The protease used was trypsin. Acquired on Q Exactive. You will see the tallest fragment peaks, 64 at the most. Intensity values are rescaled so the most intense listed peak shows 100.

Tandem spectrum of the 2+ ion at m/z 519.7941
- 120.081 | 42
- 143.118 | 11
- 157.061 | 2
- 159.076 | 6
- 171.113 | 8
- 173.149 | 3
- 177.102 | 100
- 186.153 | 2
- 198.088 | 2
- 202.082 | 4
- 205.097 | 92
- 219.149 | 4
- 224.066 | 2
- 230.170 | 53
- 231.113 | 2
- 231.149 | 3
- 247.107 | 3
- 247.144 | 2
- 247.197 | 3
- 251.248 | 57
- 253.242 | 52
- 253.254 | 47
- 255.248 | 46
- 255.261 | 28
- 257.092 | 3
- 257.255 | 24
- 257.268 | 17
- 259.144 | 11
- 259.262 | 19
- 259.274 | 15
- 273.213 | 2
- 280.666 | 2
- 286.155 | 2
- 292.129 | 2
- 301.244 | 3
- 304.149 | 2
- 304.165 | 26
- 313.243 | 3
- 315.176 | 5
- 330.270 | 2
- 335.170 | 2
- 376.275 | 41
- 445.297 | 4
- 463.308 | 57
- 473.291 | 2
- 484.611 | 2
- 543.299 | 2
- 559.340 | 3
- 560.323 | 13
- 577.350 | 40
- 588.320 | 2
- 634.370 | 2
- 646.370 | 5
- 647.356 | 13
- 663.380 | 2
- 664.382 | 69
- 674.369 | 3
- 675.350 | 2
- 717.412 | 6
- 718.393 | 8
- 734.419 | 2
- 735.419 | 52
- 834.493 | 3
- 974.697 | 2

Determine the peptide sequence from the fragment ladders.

Precursor at m/z 519.7941 and 2+, hence neutral mass 1037.574 Da.

Starting from water plus a proton (19.018), the y series reads from the C-terminus:
y1 376.275: +357.257 = K(+229.16)
y2 463.308: +87.033 = S
y3 577.350: +114.042 = N
y4 664.382: +87.032 = S
y5 735.419: +71.037 = A
y6 834.493: +99.074 = V
End of the y ladder to MH+: 204.09 = a gap (could be F + G, in either order)

b ions, from the N-terminus, starting at a proton (1.007):
b2 205.097: +204.090 = a gap (could be F + G, in either order)
b3 304.165: +99.068 = V

What the steps support is {204.090}VASNSK[TMT6plex]; they leave the rest open.

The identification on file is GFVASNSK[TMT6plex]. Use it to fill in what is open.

204.090: GF, 204.090 by calculation
Whole peptide: calculated 1037.571 Da, measured 1037.574.

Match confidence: 0.99
Peak identities: y1+ = 376.28 | y2+ = 463.31 | y3+ = 577.35 | y4+ = 664.38 | y5+ = 735.42 | y6+ = 834.49 | b2+ = 205.10 | b3+ = 304.17 | y2-H2O+ = 445.30 | y3-H2O+ = 559.34 | y3-NH3+ = 560.32 | y4-H2O+ = 646.37 | y4-NH3+ = 647.36 | y5-H2O+ = 717.41 | y5-NH3+ = 718.39 | b3-H2O+ = 286.16 | a2+ = 177.10 | internal VA-CO = 143.12 | internal AS = 159.08 | internal VA = 171.11 | internal SN = 202.08 | internal FV-CO = 219.15 | internal FV = 247.14 | Imm-F = 120.08 | intact tag = 230.17